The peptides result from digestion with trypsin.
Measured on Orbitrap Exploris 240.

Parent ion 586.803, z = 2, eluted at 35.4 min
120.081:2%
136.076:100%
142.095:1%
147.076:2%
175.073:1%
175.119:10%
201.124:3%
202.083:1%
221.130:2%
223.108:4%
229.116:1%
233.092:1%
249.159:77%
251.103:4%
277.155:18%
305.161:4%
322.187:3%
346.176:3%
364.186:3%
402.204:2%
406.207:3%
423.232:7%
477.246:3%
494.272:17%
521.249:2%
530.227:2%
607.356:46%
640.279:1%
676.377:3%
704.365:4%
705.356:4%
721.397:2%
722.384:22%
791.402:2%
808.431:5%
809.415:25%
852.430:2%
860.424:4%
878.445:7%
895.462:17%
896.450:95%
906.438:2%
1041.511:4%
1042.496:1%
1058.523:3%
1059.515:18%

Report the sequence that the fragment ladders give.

The precursor m/z of 586.803 at charge 2+ translates to a neutral mass of 1171.591 Da.

y series, C-terminal end first, starting from the mass of water plus a proton (19.018):
y1 175.119: +156.101 = R
y2 322.187: +147.068 = F
y3 423.232: +101.045 = T
y4 494.272: +71.040 = A
y5 607.356: +113.084 = L/I
y6 722.384: +115.028 = perhaps D
y7 809.415: +87.031 = S
y8 896.450: +87.035 = S
y9 1059.515: +163.065 = Y
The last y ion falls 113.08 short of MH+, which corresponds to L/I

With a proton (1.007) as the starting point, the b ladder from the N-terminus reads:
b2 277.155: +276.148 = a gap, perhaps L/I + Y
b3 364.186: +87.031 = S

Combined: LYSS<gap 115.028>LATFR. These steps give only the mass of each gap. L = Leu or Ile.

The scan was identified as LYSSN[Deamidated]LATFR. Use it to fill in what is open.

Gap 115.028 -> N[Deamidated] (115.027)
Its calculated mass is 1171.587 Da, and the precursor gives 1171.591.

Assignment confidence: secure
Matched peaks:
- y1, 175.119
- y2, 322.187
- y3, 423.232
- y4, 494.272
- y5, 607.356
- y6, 722.384
- y7, 809.415
- y8, 896.450
- y9, 1059.515
- b2, 277.155
- b3, 364.186
- y2-NH3, 305.161
- y3-NH3, 406.207
- y4-NH3, 477.246
- y6-NH3, 705.356
- y7-H2O, 791.402
- y9-H2O²⁺, 521.249
- b3-H2O, 346.176
- a2, 249.159
- SS-CO internal, 147.076
- SS internal, 175.073
- N[Deamidated]L-CO internal, 201.124
- YS-CO internal, 223.108
- N[Deamidated]L internal, 229.116
- YS-H2O internal, 233.092
- YS internal, 251.103
- imm F, 120.081
- imm Y, 136.076